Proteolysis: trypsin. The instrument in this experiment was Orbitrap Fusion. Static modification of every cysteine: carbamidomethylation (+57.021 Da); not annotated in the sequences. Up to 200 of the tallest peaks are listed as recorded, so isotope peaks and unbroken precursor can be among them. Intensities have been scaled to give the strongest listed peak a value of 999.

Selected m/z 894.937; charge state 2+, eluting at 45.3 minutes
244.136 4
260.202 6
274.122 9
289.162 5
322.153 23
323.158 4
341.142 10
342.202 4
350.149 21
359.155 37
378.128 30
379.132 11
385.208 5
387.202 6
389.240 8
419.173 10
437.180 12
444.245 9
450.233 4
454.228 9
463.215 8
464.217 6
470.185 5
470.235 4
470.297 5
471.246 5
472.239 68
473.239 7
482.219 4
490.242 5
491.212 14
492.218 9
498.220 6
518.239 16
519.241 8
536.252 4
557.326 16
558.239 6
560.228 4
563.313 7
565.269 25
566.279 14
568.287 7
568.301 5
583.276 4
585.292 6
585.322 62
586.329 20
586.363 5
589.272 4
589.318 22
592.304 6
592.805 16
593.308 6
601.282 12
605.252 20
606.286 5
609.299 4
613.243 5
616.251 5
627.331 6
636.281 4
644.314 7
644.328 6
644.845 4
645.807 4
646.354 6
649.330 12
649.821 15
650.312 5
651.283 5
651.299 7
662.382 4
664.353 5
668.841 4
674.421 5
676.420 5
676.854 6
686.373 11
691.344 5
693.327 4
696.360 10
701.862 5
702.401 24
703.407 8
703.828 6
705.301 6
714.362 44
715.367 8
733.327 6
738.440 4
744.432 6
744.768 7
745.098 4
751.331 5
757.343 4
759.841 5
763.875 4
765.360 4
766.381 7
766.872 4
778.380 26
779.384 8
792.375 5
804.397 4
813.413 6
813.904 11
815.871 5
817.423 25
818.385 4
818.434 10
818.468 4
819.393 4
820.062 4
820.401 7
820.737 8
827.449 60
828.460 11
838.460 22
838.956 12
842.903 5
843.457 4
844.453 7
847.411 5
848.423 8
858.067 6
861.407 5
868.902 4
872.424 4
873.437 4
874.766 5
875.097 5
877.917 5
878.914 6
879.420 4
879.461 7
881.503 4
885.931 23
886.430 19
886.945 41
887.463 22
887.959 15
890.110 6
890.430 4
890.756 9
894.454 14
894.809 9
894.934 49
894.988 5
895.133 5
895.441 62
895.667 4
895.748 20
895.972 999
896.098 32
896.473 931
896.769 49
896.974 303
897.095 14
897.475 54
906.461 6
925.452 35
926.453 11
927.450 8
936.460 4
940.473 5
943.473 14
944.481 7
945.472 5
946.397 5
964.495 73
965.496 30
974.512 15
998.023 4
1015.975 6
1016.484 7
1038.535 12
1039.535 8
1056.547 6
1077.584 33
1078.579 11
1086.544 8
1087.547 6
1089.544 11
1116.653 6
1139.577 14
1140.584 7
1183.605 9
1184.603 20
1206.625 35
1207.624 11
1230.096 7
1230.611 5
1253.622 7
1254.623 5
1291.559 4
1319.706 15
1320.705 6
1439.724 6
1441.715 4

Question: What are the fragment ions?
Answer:
289.162: y2
565.269: y4
778.380: y6
925.452: y7
1038.535: y8
1139.577: y9
1253.622: y10
676.854: y11^2+
1439.724: y12
813.413: y13^2+
350.149: b2
437.180: b3
536.252: b4
751.331: b6
454.228: y7-18^2+
804.397: y13-18^2+
419.173: b3-18
518.239: b4-18
733.327: b6-18
322.153: a2
885.931: precursor-18^2+
894.934: precursor^2+
323.158: a2 iso1
519.241: b4-18 iso1
779.384: y6 iso1
886.430: precursor-18^2+ iso1
895.441: precursor^2+ iso1
926.453: y7 iso1
927.450: y7 iso2
1039.535: y8 iso1
1140.584: y9 iso1
1254.623: y10 iso1

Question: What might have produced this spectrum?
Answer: YWSVNTLFNVFENR
Est. probability: 0.99
Also possible: none found
Likely co-fragmented peptide: DFDINPFNYVLSTSR, 2+, precursor 894.43. Ions: b3 378.128, y4 450.233, b4 491.212, y5 563.313, b5 605.252, y6 662.382, y10 1183.605